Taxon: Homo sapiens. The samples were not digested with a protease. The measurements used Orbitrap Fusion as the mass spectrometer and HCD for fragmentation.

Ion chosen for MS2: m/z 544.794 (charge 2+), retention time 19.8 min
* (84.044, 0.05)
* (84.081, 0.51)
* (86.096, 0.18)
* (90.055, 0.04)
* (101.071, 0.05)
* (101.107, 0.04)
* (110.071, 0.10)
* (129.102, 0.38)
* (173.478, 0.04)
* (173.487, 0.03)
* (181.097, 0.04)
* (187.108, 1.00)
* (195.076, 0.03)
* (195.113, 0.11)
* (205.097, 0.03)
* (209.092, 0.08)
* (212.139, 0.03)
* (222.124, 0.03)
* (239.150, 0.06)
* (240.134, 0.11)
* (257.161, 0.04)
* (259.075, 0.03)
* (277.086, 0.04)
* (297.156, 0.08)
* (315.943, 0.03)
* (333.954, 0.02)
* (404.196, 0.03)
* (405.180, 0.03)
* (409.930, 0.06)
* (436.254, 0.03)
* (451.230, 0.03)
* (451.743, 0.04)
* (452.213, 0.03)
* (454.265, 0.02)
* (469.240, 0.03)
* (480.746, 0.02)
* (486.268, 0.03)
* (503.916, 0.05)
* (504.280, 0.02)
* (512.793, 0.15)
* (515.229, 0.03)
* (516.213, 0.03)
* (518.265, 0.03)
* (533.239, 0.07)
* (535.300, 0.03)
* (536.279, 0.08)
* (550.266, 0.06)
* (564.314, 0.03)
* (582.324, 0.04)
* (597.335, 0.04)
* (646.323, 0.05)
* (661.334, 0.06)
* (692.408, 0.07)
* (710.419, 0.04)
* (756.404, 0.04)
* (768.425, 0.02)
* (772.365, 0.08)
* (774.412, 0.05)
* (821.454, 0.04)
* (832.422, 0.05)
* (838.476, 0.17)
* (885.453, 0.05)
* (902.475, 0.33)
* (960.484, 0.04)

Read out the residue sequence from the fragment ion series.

Precursor record: m/z 544.794 | charge 2+ | neutral mass 1087.573 Da.

y series from the C-terminal end, starting value H2O + H+ (19.018):
y1 90.055: +71.037 = A
y2 187.108: +97.053 = P
y ion 832.422: +645.314 = an unresolved gap
y ion 960.484: +128.062 = Q
What remains between the final y ion and the whole peptide (MH+)? 128.10 = K

We read the b series from the N-terminus, starting from a proton (1.007):
b2 257.161: +256.154 = perhaps K + Q (order unknown)
b3 404.196: +147.035 = M(+15.99)
b4 533.239: +129.043 = E
b5 661.334: +128.095 = K
b6 774.412: +113.078 = L/I
b7 902.475: +128.063 = Q
Delta (MH+ - H2O - last b): 168.10 = perhaps A + P (order unknown)

The match is KQM(ox)EKIQPA (calculated mass 1087.570 Da). The masses do not tell L from I, so that choice is not read from the ladders.

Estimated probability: 99%
Fragment matches:
- 84.044: Imm-E-H2O
- 84.081: Imm-K-NH3
- 86.096: Imm-L/I
- 90.055: y1
- 101.071: Imm-Q
- 101.107: a1
- 187.108: y2
- 239.150: b2-H2O
- 240.134: b2-NH3
- 257.161: b2
- 259.075: int M(ox)E-H2O
- 277.086: int M(ox)E
- 297.156: y3-H2O
- 404.196: b3
- 405.180: int M(ox)EK
- 451.743: b7^2+
- 469.240: b4-CH4SO
- 480.746: y8^2+
- 512.793: p-CH4SO^2+
- 515.229: b4-H2O
- 516.213: b4-NH3
- 518.265: int M(ox)EKI
- 533.239: b4
- 536.279: p-NH3^2+
- 597.335: b5-CH4SO
- 661.334: b5
- 710.419: b6-CH4SO
- 756.404: b6-H2O
- 768.425: y7-CH4SO
- 774.412: b6
- 832.422: y7
- 838.476: b7-CH4SO
- 885.453: b7-NH3
- 902.475: b7
- 960.484: y8